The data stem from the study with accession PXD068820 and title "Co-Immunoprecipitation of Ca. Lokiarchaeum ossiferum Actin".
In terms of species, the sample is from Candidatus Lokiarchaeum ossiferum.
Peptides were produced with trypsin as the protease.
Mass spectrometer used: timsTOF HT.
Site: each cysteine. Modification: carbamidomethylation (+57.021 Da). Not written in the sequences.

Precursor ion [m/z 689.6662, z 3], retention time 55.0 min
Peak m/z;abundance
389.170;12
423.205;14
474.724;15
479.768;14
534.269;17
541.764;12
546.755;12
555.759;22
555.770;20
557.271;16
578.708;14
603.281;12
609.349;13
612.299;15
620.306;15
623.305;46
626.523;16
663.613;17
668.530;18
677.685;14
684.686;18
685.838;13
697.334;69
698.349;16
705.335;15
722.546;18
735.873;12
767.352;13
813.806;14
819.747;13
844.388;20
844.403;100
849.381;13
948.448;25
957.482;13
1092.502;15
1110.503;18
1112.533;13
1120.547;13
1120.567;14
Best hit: EKYPDSQVYIFYMDIR
ID confidence: highly likely
Alternatives: none close
Modifications: none
Molecular formula: C96H139N21O28S
Mass error: -2.5 ppm
Explained intensity: 39%
Bonds covered: 5 of 15
Protein match: CoB--CoM heterodisulfide reductase iron-sulfur subunit A (NEF87_002030, A0ABY6HQG4)
Location: 419-434
Protein's organism: Candidatus Lokiarchaeum
Neutral mass: 2065.977 Da
Stretches of unproven order: E1-V8, M13-R16
Assigned peaks: 534.269 y4, 546.755 b9-H2O++, 555.759 b9++, 612.299 b10++, 685.838 b11++, 697.334 y5, 844.403 y6, 957.482 y7, 1092.502 b9-H2O, 1110.503 b9, 1120.547 y8